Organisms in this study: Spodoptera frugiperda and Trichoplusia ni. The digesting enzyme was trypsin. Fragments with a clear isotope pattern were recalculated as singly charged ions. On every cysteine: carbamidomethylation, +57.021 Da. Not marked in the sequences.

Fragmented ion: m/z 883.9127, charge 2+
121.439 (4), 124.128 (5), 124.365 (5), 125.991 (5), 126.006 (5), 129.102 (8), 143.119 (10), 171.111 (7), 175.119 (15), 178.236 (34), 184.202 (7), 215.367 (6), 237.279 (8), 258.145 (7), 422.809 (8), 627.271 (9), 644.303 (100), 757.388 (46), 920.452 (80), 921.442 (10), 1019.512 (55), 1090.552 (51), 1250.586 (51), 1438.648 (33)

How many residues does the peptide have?
Peptide length = 16 residues.

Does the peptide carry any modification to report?
No modifications to list.

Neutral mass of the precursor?
Applying (m/z − 1.00728) × 2 yields 1765.811 Da.

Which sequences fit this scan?
- GLSAGMCAVYLPQEDR [0.99]

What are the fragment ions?
a2 (143.12), b2 (171.11), y1 (175.12), b3 (258.15), y5-NH3 (627.27), y5 (644.30), y6 (757.39), y7 (920.45), y8 (1019.51), y9 (1090.55), y10 (1250.59), y12 (1438.65)